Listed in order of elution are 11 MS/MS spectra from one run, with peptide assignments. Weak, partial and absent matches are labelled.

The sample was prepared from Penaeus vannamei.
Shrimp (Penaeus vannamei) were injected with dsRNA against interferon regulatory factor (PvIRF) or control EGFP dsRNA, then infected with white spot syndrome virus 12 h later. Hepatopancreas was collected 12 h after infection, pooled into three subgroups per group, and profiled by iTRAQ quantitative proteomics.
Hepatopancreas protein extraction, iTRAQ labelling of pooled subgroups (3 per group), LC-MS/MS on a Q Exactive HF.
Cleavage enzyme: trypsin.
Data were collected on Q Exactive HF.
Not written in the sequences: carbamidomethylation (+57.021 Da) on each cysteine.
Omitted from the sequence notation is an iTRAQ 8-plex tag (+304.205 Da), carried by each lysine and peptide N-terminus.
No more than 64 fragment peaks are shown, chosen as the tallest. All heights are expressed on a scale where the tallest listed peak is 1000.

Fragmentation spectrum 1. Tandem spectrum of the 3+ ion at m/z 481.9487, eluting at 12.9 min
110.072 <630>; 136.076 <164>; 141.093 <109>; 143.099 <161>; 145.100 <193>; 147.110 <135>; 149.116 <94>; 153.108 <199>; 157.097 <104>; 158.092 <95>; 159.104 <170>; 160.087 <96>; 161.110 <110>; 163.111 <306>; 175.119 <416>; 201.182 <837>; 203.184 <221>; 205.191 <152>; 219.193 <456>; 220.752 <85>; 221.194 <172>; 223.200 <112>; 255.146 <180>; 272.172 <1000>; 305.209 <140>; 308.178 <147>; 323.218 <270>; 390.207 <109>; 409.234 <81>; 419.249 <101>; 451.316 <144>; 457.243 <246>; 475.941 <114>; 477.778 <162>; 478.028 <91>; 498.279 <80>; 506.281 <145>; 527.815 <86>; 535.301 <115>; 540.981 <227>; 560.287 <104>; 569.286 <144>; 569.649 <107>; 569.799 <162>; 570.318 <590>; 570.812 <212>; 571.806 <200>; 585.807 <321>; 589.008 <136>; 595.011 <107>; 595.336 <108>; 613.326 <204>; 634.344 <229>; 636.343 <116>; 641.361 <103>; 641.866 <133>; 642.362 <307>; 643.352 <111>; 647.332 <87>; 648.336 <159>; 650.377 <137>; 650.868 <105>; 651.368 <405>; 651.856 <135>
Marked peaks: y1-NH3 = 158.092, y1 = 175.119, y3 = 390.207, prec-H2O³⁺ = 475.941, b4²⁺ = 527.815
Assignment: SKTEQSR
Certainty: moderate, 75%
Runners-up: anything else, very weak, 25%
Observed mass: 1442.824 Da

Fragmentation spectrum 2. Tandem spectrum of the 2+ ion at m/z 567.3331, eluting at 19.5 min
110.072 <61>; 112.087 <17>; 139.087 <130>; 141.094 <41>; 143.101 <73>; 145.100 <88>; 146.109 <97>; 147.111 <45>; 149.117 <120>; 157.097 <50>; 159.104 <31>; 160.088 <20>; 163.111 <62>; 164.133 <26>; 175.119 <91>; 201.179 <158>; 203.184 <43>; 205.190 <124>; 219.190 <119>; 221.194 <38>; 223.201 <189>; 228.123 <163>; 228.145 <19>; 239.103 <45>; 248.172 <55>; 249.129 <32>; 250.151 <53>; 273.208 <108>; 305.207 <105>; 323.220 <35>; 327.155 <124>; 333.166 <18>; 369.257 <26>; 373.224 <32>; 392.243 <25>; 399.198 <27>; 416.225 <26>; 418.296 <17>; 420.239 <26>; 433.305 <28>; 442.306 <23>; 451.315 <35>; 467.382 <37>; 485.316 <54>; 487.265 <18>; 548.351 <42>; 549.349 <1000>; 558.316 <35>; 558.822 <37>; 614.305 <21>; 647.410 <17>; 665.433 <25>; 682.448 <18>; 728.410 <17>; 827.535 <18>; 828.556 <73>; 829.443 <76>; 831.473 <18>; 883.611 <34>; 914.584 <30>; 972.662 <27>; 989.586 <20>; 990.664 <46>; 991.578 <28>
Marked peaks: immonium R-NH3 = 112.087, y1 = 175.119, y4-NH3 = 399.198, y4 = 416.225, y5 = 487.265, prec-NH3²⁺ = 558.822, b3 = 647.410, y7 = 728.410
Assignment: TQIAPGSR
Certainty: strong, 90%
Runners-up: none close
Mass error: +0.8 ppm | Bond coverage: 4 of 7 | Observed mass: 1132.652 Da

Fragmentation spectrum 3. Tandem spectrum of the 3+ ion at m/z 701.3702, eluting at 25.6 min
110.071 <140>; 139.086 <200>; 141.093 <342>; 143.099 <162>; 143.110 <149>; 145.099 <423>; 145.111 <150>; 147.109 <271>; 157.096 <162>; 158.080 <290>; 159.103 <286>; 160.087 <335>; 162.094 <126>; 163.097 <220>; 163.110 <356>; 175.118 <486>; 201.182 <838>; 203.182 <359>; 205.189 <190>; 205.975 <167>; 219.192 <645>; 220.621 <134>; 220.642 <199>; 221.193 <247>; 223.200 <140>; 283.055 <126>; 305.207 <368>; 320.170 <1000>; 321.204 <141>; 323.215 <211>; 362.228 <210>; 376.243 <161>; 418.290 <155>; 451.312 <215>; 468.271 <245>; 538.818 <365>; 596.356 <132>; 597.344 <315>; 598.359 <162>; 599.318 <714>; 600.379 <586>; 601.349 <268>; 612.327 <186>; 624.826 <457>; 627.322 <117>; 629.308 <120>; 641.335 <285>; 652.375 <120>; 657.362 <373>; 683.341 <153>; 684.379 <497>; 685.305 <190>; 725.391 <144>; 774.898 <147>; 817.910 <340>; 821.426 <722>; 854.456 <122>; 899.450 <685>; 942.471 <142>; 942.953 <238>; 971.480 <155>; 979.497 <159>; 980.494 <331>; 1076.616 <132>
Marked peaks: y1 = 175.118, b1 = 468.271, b3 = 612.327, y13²⁺ = 624.826, y7 = 627.322, b9²⁺ = 641.335, y17²⁺ = 817.910, y9 = 821.426, b5 = 854.456
Assignment: YSGIESPSRPPPPGGSGR
Certainty: strong, 90%
Runners-up: none close
Mass error: +1.4 ppm | Bond coverage: 6 of 17 | Observed mass: 2101.089 Da

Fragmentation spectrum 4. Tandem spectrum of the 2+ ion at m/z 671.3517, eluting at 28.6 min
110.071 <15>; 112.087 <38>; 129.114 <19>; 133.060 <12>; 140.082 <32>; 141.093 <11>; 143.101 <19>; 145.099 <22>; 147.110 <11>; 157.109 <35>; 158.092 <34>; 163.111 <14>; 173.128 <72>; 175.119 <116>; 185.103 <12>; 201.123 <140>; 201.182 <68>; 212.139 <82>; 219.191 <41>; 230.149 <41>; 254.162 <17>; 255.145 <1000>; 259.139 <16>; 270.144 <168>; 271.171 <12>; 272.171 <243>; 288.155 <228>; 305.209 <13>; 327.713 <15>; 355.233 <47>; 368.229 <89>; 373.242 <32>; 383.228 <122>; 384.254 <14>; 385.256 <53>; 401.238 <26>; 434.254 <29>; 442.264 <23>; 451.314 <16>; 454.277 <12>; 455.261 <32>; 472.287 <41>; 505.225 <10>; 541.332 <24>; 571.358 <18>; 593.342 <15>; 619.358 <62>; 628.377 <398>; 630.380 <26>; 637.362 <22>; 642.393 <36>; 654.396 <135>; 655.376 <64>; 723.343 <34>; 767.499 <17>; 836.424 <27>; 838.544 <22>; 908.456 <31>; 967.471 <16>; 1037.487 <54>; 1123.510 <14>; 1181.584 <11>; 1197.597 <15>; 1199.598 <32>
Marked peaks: immonium R-NH3 = 112.087, immonium R = 129.114, y1-H2O = 157.109, y1-NH3 = 158.092, y1 = 175.119, y2-NH3 = 259.139, b1 = 434.254, y5 = 619.358, b4 = 723.343, b5 = 836.424, y8 = 908.456, b6 = 967.471
Assignment: ESSDLMVTR
Certainty: strong, 90%
Runners-up: none close
Mass error: -1.8 ppm | Bond coverage: 5 of 8 | Observed mass: 1340.689 Da

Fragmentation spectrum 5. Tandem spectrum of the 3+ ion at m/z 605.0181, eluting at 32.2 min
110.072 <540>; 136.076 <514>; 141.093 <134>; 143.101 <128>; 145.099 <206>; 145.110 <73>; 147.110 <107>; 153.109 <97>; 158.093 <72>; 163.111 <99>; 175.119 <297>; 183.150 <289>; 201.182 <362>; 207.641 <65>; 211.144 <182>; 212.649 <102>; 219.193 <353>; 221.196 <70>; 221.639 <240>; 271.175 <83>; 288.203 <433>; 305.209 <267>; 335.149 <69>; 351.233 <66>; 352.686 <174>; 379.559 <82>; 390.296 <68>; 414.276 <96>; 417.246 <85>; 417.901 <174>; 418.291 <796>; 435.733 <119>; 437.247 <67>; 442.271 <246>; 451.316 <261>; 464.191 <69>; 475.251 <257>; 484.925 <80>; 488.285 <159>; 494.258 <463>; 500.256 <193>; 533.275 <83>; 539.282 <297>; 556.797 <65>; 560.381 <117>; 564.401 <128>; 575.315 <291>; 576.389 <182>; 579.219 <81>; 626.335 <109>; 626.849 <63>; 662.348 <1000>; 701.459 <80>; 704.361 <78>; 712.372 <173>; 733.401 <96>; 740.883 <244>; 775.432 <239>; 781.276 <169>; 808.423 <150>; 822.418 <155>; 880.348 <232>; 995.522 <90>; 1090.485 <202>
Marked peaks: immonium H = 110.072, y3²⁺ = 351.233, b5²⁺ = 435.733, y1 = 451.316, b6²⁺ = 500.256, b7²⁺ = 556.797, y2 = 564.401, y3 = 701.459, b4 = 733.401
Assignment: EEGLHELHIK
Certainty: strong, 90%
Runners-up: none close
Mass error: -1.7 ppm | Bond coverage: 6 of 9 | Observed mass: 1812.032 Da

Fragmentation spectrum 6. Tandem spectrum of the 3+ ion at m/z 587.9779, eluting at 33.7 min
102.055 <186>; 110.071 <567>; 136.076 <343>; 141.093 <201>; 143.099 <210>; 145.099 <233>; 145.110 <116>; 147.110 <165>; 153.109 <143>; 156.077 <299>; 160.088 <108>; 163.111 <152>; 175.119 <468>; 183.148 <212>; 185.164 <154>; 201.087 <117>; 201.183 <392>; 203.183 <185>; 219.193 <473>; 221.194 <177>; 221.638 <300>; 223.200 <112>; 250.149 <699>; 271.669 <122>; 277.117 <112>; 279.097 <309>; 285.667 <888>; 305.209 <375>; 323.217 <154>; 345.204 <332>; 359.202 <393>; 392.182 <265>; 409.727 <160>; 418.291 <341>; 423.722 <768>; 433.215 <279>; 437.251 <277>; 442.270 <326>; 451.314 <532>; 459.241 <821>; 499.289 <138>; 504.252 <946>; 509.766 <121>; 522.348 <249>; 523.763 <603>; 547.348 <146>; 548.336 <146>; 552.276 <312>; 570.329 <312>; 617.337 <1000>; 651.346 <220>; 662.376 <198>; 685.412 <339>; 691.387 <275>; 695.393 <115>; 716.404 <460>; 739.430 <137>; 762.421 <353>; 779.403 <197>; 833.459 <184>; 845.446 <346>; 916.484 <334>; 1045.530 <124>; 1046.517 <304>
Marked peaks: immonium E = 102.055, immonium H = 110.071, y3²⁺ = 160.088, y1 = 175.119, internal EA = 201.087, b1²⁺ = 221.638, b2²⁺ = 250.149, internal FE = 277.117, b3²⁺ = 285.667, b4²⁺ = 359.202, b5²⁺ = 423.722, y4 = 433.215, b1 = 442.270, b6²⁺ = 459.241, b2 = 499.289, y5 = 504.252, b7²⁺ = 523.763, b3 = 570.329, y6 = 617.337, y7 = 716.404, y8 = 845.446, y9 = 916.484, y10 = 1045.530, b7 = 1046.517
Assignment: HGAFEAEVLANSGR
Certainty: very strong, 99%
Runners-up: none close
Mass error: +0.4 ppm | Bond coverage: 12 of 13 | Observed mass: 1760.912 Da
Probably mixed in: ISEGAAM[Oxidation]QVDYVR, charge 3, m/z 586.97; its peaks: y3 = 437.251, y4 = 552.276, y5 = 651.346, b4 = 691.387, y6 = 779.403, b6 = 833.459

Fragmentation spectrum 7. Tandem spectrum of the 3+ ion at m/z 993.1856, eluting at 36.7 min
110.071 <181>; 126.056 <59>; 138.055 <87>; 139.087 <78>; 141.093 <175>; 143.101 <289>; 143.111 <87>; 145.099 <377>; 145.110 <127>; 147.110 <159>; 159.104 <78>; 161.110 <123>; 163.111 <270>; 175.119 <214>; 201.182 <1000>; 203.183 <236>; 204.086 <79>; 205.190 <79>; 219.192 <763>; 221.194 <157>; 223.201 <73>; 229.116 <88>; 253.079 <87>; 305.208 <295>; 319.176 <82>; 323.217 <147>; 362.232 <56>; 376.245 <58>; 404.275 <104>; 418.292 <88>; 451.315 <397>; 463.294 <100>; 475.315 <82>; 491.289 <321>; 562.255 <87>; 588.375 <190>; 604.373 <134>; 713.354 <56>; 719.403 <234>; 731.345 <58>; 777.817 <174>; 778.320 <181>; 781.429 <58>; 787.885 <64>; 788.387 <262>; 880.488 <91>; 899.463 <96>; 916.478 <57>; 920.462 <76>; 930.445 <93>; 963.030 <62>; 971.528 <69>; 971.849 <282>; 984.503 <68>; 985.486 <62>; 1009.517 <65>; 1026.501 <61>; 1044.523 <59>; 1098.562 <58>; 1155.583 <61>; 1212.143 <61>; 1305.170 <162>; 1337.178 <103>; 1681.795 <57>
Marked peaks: immonium H = 110.071, y1 = 451.315, a1 = 463.294, b1 = 491.289, y2 = 588.375, b2 = 604.373, b3 = 719.403, y4 = 880.488, b5-CH4SO = 916.478, prec-CH4SO³⁺ = 971.849, y5 = 1009.517
Assignment: WLDM[Oxidation]NQLGEKEEYEHK
Certainty: strong, 90%
Runners-up: none close
Mass error: -2.3 ppm | Bond coverage: 7 of 15 | Observed mass: 2976.535 Da

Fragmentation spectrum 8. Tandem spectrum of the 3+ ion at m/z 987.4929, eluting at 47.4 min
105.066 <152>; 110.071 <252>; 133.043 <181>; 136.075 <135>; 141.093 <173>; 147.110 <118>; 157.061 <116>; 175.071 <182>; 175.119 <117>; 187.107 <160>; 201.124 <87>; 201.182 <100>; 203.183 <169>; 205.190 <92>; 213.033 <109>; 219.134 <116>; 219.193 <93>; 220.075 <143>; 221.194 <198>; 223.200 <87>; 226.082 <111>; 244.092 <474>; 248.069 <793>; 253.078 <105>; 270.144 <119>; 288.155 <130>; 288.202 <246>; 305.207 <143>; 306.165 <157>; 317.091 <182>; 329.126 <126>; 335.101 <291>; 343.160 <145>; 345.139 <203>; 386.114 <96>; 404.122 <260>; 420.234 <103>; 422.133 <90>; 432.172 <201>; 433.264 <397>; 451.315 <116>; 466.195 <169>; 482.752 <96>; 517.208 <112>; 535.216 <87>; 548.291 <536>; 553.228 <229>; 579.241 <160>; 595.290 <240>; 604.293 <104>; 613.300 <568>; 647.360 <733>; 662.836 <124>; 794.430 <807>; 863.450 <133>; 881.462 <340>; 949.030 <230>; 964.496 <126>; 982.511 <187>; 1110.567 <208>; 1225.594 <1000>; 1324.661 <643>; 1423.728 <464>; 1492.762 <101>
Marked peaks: immonium H = 110.071, y1 = 175.119, y2 = 288.202, whole tag = 305.207, b1 = 420.234, y11-H2O²⁺ = 604.293, y11²⁺ = 613.300, y11 = 1225.594
Assignment: DFTLQFQAVHEDGDTHIALDDIR
Certainty: weak, 60%
Runners-up: anything else, weak, 40%
Observed mass: 2959.457 Da

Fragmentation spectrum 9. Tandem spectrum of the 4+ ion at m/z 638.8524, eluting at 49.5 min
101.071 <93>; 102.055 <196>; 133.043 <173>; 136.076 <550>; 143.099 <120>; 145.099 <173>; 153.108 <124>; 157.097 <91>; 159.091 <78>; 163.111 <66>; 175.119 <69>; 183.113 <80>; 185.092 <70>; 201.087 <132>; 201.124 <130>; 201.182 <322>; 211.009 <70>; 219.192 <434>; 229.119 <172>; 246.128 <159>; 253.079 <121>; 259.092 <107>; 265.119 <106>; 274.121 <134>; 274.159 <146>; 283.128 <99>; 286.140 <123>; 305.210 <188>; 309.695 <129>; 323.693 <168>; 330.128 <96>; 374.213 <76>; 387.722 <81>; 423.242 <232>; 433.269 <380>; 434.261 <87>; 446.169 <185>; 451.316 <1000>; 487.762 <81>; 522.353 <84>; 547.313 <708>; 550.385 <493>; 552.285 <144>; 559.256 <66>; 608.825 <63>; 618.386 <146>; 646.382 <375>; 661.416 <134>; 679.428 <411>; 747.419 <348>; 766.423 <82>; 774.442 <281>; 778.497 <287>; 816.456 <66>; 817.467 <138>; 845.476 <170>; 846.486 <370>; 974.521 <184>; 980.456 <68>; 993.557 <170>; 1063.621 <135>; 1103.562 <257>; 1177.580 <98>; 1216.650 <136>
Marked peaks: immonium Q = 101.071, immonium E = 102.055, immonium C(cam) = 133.043, internal AE = 201.087, internal DI-CO = 201.124, internal DI = 229.119, internal LC-CO = 246.128, internal EE = 259.092, internal LC = 274.121, internal IGD = 286.140, whole tag = 305.210, internal AEE = 330.128, b1 = 433.269, internal CIGD = 446.169, y1 = 451.316, b2 = 547.313, y2 = 550.385, a3 = 618.386, b3 = 646.382, y3-H2O = 661.416, y3 = 679.428, b4 = 774.442, y4 = 778.497, b5 = 845.476, b6 = 974.521, y7 = 1063.621, b7 = 1103.562, b8 = 1216.650
Assignment: QNVQAEELCIGDIVEVK
Certainty: very strong, 99%
Runners-up: none close
Mass error: +1.1 ppm | Bond coverage: 13 of 16 | Observed mass: 2551.380 Da

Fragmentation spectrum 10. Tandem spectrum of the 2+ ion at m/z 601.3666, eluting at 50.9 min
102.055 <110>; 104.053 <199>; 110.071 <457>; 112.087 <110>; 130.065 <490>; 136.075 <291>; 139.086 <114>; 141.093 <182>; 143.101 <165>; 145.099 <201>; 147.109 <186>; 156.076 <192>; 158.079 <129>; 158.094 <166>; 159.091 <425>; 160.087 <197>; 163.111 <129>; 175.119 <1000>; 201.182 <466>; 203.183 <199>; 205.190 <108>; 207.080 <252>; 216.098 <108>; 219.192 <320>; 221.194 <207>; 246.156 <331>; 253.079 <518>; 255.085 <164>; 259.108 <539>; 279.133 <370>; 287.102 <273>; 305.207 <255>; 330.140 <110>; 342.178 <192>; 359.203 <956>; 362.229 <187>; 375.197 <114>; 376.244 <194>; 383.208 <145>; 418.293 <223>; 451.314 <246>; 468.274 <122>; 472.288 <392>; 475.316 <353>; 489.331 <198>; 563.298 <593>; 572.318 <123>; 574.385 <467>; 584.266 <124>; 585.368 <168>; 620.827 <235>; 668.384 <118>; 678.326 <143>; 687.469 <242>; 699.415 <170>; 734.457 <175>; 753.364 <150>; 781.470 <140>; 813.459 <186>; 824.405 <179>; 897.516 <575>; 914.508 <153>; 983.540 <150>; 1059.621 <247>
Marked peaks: immonium R-NH3 = 112.087, immonium Y = 136.075, y1-NH3 = 158.094, y1 = 175.119, b1 = 468.274, b3 = 668.384, y6 = 734.457, b4 = 781.470
Assignment: YSLLFVR
Certainty: strong, 90%
Runners-up: none close
Mass error: +1.1 ppm | Bond coverage: 4 of 6 | Observed mass: 1200.719 Da

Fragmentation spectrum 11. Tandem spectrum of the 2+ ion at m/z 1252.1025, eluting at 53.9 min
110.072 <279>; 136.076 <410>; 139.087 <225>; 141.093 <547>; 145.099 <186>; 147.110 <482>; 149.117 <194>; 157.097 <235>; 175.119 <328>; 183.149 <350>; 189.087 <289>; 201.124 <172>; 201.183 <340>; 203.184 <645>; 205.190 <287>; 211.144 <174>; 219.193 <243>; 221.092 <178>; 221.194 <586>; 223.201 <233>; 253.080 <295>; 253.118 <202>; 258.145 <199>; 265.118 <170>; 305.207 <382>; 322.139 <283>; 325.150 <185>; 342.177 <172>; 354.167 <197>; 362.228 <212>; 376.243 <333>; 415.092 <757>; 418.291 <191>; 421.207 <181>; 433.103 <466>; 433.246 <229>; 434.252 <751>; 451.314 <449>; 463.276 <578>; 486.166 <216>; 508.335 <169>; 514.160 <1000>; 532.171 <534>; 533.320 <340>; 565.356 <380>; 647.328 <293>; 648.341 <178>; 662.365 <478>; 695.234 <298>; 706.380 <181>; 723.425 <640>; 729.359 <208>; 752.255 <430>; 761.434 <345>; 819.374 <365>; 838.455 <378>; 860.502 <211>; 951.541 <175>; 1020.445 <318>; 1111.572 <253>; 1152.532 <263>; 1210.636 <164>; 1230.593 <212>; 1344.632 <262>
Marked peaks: immonium Y = 136.076, y1 = 175.119, b1 = 434.252, b2 = 533.320, b3 = 662.365, b4 = 761.434, b5 = 860.502, y11 = 1152.532
Assignment: EVEVVNYVDSVTCISGGTDR
Certainty: strong, 90%
Runners-up: none close
Mass error: -12.4 ppm | Bond coverage: 7 of 19 | Observed mass: 2502.190 Da